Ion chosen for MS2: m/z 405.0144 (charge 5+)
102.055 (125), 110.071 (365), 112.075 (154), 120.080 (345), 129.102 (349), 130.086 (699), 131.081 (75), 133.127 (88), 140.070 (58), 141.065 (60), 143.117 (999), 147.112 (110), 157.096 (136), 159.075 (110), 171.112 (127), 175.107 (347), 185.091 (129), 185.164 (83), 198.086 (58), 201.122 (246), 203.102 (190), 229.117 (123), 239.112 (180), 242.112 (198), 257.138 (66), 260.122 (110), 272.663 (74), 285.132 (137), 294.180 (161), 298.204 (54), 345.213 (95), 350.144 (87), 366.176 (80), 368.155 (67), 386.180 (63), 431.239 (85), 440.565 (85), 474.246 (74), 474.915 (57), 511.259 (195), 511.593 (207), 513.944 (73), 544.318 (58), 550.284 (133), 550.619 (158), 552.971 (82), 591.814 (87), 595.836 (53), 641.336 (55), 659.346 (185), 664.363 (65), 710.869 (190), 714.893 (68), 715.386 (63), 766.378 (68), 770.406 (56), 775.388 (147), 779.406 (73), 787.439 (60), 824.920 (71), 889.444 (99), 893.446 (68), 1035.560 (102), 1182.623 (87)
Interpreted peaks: 147.112 y1 +K | 294.180 y2 +F | 431.239 y3 +H | 544.318 y4 +L | 272.663 y4++ | 659.346 y5 +D | 787.439 y6 +K | 1035.560 y8 +TF | 1182.623 y9 +F | 591.814 y9++ | 440.565 y10+++ +H | 710.869 y11++ +T | 474.246 y11+++ | 775.388 y12++ +E | 824.920 y13++ +V | 550.284 y13+++ | 203.102 b2 +TT | 260.122 b3 +G | 129.102 y1-H2O | 130.086 y1-NH3 | 641.336 y5-H2O | 770.406 y6-NH3 | 766.378 y12-H2O++ | 185.091 b2-H2O | 242.112 b3-H2O | 175.107 a2 | 131.081 internal TG-CO | 141.065 internal TG-H2O | 143.117 internal GI-CO | 159.075 internal TG | 171.112 internal GI | 201.122 internal VE-CO | 229.117 internal VE | 239.112 internal TH | 257.138 internal HF-CO | 285.132 internal HF | 350.144 internal ETH-H2O | 366.176 internal DLH | 368.155 internal ETH | 386.180 internal THF | 102.055 immonium E | 110.071 immonium H | 120.080 immonium F | 550.619 y13+++ isotope
What it could be:
1. TTGIVETHFTFKDLHFK	firm, 99%
Modifications: none; Chemical formula: C95H141N23O26; Monoisotopic mass: 2020.0418 Da; Bonds covered: 14 of 16; Measured neutral mass: 2020.036 Da; Residues whose order the peaks leave open: T10-F11

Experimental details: The specimen is from Homo sapiens. The sample: extract: whole proteome; method: triplex SILAC (light/medium/heavy), basic reversed-phase fractionation, Q Exactive; silac mix: light lenalidomide 1 uM, medium lenalidomide 10 uM, heavy DMSO; fraction: 20. The digestion used trypsin. The data were collected using HCD fragmentation.